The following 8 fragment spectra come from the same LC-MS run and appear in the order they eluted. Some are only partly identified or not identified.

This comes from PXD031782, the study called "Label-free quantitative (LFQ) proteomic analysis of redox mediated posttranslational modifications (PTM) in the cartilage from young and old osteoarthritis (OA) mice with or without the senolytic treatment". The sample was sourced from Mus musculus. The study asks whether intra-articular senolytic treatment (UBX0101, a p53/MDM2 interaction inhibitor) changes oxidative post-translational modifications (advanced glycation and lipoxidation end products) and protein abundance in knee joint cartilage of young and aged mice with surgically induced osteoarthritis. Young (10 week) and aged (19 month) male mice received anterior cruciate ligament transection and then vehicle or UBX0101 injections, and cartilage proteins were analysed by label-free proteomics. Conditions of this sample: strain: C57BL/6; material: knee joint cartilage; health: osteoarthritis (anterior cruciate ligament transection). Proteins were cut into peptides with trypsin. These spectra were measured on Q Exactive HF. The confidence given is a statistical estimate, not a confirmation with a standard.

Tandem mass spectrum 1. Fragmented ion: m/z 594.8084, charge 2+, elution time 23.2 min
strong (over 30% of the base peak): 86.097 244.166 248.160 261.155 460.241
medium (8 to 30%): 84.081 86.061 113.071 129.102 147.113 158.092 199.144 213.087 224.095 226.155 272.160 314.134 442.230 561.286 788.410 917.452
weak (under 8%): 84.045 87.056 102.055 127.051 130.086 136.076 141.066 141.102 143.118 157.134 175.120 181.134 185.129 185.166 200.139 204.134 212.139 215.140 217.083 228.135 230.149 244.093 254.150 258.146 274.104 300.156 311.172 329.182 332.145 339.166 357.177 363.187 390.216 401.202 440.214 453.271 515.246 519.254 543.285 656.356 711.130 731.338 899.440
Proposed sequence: (+57.02)-TLENLTPDTK
Estimated probability: 0.75
Precursor neutral mass: 1187.602 Da
Fragment matches: y1 at 147.113, y2 at 248.160, y3 at 363.187, y4 at 460.241, y5 at 561.286, y7 at 788.410, y8 at 917.452, b2 at 272.160, b3 at 401.202, b4 at 515.246, y1-H2O at 129.102, y1-NH3 at 130.086, y2-H2O at 230.149, y4-H2O at 442.230, y6-H2O at 656.356, y8-H2O at 899.440, b2-H2O at 254.150, a2 at 244.166, internal NL-CO at 200.139, internal PD at 213.087, internal LT at 215.140, internal DT at 217.083, internal NL at 228.135, internal EN at 244.093, internal NLT-H2O at 311.172, internal TPD at 314.134, internal NLT at 329.182, internal LEN-H2O at 339.166, internal LEN at 357.177, imm. E-H2O at 84.045, imm. K-NH3 at 84.081, imm. L/I at 86.097, imm. N at 87.056, imm. E at 102.055

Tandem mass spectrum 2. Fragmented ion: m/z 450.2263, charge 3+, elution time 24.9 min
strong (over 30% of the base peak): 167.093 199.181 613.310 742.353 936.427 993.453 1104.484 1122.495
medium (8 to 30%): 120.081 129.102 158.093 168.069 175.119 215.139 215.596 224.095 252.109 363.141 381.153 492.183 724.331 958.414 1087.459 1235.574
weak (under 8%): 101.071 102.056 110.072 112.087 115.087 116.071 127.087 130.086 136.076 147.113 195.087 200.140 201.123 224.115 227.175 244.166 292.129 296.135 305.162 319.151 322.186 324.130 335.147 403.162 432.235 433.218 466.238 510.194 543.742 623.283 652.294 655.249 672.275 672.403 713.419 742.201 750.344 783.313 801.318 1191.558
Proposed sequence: LIEGH(+57.02)EYQFR
Estimated probability: 0.70
Precursor neutral mass: 1347.657 Da
Fragment matches: y1 at 175.119, y2 at 322.186, y4 at 613.310, y5 at 742.353, y6 at 936.427, y7 at 993.453, y8 at 1122.495, y9 at 1235.574, b2 at 227.175, y1-NH3 at 158.093, y2-NH3 at 305.162, y3-H2O at 432.235, y3-NH3 at 433.218, y5-H2O at 724.331, y8-H2O at 1104.484, a2 at 199.181, internal GH(+57.02)-CO at 224.115, internal GH(+57.02) at 252.109, internal YQ at 292.129, internal H(+57.02)E-CO at 296.135, internal H(+57.02)E at 324.130, internal EGH(+57.02)-H2O at 363.141, internal EGH(+57.02) at 381.153, internal EGH(+57.02)E at 510.194, imm. Q at 101.071, imm. E at 102.056, imm. H at 110.072, imm. R-NH3 at 112.087, imm. F at 120.081, imm. Y at 136.076

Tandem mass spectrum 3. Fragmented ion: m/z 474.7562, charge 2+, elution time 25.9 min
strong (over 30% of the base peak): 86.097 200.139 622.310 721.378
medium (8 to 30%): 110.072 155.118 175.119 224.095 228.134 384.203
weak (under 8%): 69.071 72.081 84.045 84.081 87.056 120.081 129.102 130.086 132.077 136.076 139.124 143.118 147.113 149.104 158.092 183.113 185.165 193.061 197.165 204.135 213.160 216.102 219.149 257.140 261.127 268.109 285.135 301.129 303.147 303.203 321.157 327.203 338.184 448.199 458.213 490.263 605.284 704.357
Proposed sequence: unknown
Precursor neutral mass: 947.498 Da

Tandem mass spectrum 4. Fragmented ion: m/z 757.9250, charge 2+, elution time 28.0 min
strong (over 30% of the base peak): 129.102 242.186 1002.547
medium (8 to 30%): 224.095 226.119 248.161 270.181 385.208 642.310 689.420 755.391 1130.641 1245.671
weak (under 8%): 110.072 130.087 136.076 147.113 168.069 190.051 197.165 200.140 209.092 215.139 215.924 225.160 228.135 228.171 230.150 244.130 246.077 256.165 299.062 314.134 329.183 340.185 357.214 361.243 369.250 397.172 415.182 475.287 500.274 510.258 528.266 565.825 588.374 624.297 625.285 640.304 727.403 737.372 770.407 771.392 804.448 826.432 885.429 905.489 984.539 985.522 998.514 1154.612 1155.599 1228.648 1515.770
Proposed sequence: (+57.02)-VIDKPTDTLNITK
Estimated probability: 0.70
Precursor neutral mass: 1513.835 Da
Fragment matches: y1 at 147.113, y2 at 248.161, y3 at 361.243, y4 at 475.287, y5 at 588.374, y6 at 689.420, y7 at 804.448, y8 at 905.489, y9 at 1002.547, y10 at 1130.641, y10++ at 565.825, y11 at 1245.671, b2 at 270.181, b3 at 385.208, b7 at 826.432, b10 at 1154.612, y1-NH3 at 130.087, y2-H2O at 230.150, y9-H2O at 984.539, y9-NH3 at 985.522, y11-NH3 at 1228.648, a1 at 129.102, a2 at 242.186, a3 at 357.214, internal LN-CO at 200.140, internal TL at 215.139, internal LN at 228.135, internal DK at 244.130, internal PTD at 314.134, internal TLN at 329.183, internal PTDT at 415.182, internal PTDTL at 528.266, internal PTDTLN at 642.310

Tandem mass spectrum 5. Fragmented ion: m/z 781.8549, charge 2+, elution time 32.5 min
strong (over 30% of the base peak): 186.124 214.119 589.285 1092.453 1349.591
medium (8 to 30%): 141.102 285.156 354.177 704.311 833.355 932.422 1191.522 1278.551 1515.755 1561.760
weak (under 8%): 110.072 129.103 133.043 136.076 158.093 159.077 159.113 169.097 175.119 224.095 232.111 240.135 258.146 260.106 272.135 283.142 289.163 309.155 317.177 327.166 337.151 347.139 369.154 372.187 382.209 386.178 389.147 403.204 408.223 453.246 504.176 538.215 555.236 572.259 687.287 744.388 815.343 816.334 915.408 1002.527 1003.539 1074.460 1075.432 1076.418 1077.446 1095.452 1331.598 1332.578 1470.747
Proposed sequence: (+57.02)-GVASVC(+57.02)VEDWNNR
Estimated probability: 0.70
Precursor neutral mass: 1561.695 Da
Fragment matches: y1 at 175.119, y2 at 289.163, y3 at 403.204, y4 at 589.285, y5 at 704.311, y6 at 833.355, y7 at 932.422, y8 at 1092.453, y9 at 1191.522, y10 at 1278.551, y11 at 1349.591, b2 at 214.119, b3 at 285.156, b4 at 372.187, y1-NH3 at 158.093, y2-NH3 at 272.135, y3-NH3 at 386.178, y4-NH3 at 572.259, y5-NH3 at 687.287, y6-H2O at 815.343, y6-NH3 at 816.334, y8-NH3 at 1075.432, y8-NH3++ at 538.215, b4-H2O at 354.177, b5-H2O at 453.246, a2 at 186.124, internal AS at 159.077, internal VC(+57.02)-CO at 232.111, internal VAS-H2O at 240.135, internal VAS at 258.146, internal VC(+57.02) at 260.106, internal SVC(+57.02) at 347.139, internal C(+57.02)VE at 389.147, internal C(+57.02)VED at 504.176, imm. C(cam) at 133.043

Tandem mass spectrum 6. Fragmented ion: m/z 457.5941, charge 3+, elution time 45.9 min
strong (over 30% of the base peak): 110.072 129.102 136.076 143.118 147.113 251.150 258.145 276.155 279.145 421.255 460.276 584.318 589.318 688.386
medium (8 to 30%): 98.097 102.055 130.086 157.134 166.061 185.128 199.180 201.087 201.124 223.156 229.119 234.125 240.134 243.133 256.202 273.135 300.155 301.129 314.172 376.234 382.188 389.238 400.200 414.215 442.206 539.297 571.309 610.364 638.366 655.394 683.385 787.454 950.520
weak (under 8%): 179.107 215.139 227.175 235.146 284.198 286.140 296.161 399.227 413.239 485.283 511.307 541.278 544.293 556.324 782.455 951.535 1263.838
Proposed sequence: (+57.02)-IIHYVVEALEK
Estimated probability: 0.70
Precursor neutral mass: 1369.760 Da
Fragment matches: y1 at 147.113, y2 at 276.155, y3 at 389.238, y4 at 460.276, y5 at 589.318, y6 at 688.386, y7 at 787.454, y8 at 950.520, y9++ at 544.293, b2 at 284.198, b3 at 421.255, b4 at 584.318, b5 at 683.385, b6 at 782.455, y1-H2O at 129.102, y1-NH3 at 130.086, y2-H2O at 258.145, y5-H2O at 571.309, a1 at 143.118, a2 at 256.202, a4 at 556.324, a5 at 655.394, internal AL-CO at 157.134, internal AL at 185.128, internal EA at 201.087, internal VE-CO at 201.124, internal LE-CO at 215.139, internal IH-CO at 223.156, internal VE at 229.119, internal LE at 243.133, internal IH at 251.150, internal HY-CO at 273.135, internal EAL-H2O at 296.161, internal VEA at 300.155, internal HY at 301.129, internal EAL at 314.172, internal VVEA at 399.227, internal HYV at 400.200, internal VEAL at 413.239, internal IHY at 414.215, imm. E at 102.055, imm. H at 110.072, imm. Y at 136.076

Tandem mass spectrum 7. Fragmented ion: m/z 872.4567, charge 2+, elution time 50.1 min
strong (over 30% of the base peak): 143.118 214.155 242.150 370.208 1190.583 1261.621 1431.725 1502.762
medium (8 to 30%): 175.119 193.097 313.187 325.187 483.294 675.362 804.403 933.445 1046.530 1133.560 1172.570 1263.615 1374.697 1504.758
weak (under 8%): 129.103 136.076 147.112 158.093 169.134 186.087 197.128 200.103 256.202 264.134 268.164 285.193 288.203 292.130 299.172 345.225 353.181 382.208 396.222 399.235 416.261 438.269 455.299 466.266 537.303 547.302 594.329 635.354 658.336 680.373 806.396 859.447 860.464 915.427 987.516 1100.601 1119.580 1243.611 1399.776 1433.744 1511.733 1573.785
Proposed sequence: (+57.02)-LAAGLAGSLEEQMAGLR
Estimated probability: 0.45
Precursor neutral mass: 1742.899 Da
Fragment matches: y1 at 175.119, y2 at 288.203, y3 at 345.225, y4 at 416.261, y5 at 547.302, y6 at 675.362, y7 at 804.403, y8 at 933.445, y9 at 1046.530, y10 at 1133.560, y11 at 1190.583, y12 at 1261.621, y13 at 1374.697, y14 at 1431.725, y15 at 1502.762, b2 at 242.150, b3 at 313.187, b4 at 370.208, b5 at 483.294, y1-NH3 at 158.093, y4-NH3 at 399.235, y6-NH3 at 658.336, y8-H2O at 915.427, y11-H2O at 1172.570, y12-H2O at 1243.611, b8-H2O at 680.373, a1 at 143.118, a2 at 214.155, a3 at 285.193, a5 at 455.299, internal AAG at 200.103, internal GLAG at 299.172

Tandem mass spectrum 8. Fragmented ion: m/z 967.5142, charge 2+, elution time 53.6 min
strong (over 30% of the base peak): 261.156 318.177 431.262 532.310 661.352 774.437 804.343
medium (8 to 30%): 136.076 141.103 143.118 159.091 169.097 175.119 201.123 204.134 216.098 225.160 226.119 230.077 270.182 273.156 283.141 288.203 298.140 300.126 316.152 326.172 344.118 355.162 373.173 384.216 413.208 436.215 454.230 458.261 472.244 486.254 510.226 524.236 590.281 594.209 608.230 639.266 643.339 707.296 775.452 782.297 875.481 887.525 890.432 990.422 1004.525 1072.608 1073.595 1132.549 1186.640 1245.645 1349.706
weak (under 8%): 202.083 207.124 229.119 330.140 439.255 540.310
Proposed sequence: no confident match
Precursor neutral mass: 1933.014 Da